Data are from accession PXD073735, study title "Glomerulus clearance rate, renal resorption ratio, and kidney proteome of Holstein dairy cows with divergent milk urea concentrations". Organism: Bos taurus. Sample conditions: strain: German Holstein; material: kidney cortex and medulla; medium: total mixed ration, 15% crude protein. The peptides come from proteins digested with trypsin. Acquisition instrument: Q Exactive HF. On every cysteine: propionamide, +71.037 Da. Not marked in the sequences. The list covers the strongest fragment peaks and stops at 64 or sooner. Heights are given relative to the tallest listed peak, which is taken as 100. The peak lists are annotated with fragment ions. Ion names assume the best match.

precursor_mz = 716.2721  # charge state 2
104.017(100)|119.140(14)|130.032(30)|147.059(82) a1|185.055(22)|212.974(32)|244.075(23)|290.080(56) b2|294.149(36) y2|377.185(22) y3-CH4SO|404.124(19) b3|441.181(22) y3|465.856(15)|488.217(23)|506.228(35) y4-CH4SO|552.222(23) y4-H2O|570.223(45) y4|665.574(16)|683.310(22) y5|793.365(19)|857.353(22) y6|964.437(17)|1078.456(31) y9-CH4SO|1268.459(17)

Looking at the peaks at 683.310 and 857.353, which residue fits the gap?
The residue mass of cysteine (C) with propionamide is 174.046, which matches the gap of 174.043.

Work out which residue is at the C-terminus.
K (lysine).

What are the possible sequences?
#1 CDNGNCIEM[+15.9949]M[+15.9949]K | 99%

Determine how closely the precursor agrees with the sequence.
Calc. m/z 716.2722, error -0.1 ppm.

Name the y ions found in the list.
y2, y3, y4, y5 and y6.